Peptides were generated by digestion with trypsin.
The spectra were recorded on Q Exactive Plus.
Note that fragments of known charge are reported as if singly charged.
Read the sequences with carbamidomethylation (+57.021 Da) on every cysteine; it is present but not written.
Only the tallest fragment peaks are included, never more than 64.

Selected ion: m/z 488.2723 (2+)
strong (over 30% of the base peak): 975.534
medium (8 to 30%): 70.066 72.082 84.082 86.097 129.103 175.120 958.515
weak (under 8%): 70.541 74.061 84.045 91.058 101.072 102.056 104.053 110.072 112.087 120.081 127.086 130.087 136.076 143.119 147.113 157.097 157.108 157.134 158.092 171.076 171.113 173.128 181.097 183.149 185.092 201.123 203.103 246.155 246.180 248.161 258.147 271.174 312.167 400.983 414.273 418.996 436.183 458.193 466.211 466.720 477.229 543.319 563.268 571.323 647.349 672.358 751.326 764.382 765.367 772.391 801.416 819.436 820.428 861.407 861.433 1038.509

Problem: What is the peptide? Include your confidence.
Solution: RFETLPGR
Match confidence: firm

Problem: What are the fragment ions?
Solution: 175.120 y1, 543.319 y5, 672.358 y6, 819.436 y7, 647.349 b5, 801.416 b7, 157.108 y1-H2O, 158.092 y1-NH3, 312.167 y3-NH3, 975.534 parent, 70.066 P immonium, 84.045 E-H2O immonium, 86.097 L/I immonium, 102.056 E immonium, 112.087 R-NH3 immonium, 120.081 F immonium

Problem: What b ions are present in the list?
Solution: b5 and b7.

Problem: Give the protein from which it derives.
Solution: Aminodeoxychorismate synthase component 1 (pabB, A0A7H8UKS6), residues 106 to 113.

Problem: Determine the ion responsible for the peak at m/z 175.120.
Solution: Identity of m/z 175.120: y1 - the last residue (R), charge 1+.

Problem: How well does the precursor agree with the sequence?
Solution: The calculated m/z equals 488.2722; accordingly, the error equals +0.3 ppm.